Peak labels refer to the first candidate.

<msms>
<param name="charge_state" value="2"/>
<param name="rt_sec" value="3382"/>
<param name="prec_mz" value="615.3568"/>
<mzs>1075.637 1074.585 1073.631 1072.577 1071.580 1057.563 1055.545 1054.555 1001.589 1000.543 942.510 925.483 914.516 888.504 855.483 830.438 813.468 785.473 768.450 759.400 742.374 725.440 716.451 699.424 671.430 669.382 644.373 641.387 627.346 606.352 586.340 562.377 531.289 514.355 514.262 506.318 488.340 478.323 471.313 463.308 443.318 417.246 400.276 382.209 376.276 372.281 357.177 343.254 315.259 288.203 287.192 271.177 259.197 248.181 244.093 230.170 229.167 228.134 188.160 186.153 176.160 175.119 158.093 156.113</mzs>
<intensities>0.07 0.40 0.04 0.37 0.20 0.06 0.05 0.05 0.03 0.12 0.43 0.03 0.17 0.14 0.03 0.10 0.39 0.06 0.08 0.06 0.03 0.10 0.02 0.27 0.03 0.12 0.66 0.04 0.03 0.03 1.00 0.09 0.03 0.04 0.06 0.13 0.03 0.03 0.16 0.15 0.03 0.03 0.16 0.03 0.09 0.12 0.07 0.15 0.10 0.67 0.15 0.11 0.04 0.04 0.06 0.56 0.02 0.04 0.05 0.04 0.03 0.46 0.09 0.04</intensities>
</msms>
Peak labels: 586.34 b4, 288.20 y2, 644.37 y5, 230.17 cleaved tag, 175.12 y1, 942.51 b7, 813.47 b6, 699.42 b5, 914.52 a7, 400.28 b2, 471.31 b3, 287.19 b1, 372.28 a2, 271.18 y2-17, 830.44 y7, 158.09 y1-17, 357.18 LNE internal, 759.40 y6, 244.09 NE internal, 514.26 y4-17, 785.47 a6, 228.13 LN internal, 259.20 a1, 531.29 y4, 627.35 y5-17, 417.25 y3, 443.32 a3, 925.48 b7-17, 606.35 precursor-18^2, 671.43 a5, 742.37 y6-17
Potential peptides:
1. (tmt)-GLADLNEIR | 99%
Formula: C50[13C]4H93N14[15N]O17; Monoisotopic mass: 1228.6978 Da; Matched intensity: 67%; Backbone bonds with an ion: 8 of 8; Measured neutral mass: 1228.699 Da; Residues the ladder does not order: none

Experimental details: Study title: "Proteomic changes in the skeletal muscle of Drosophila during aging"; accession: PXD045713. This sample is of Drosophila melanogaster origin. Sample details: run type: fraction series; strain: w1118; material: thorax (skeletal muscle), male; mixed conditions: age 1 week and 8 weeks; fraction: 15. The protease here was trypsin. The fragmentation method was HCD, and the measurements were made on Orbitrap Fusion.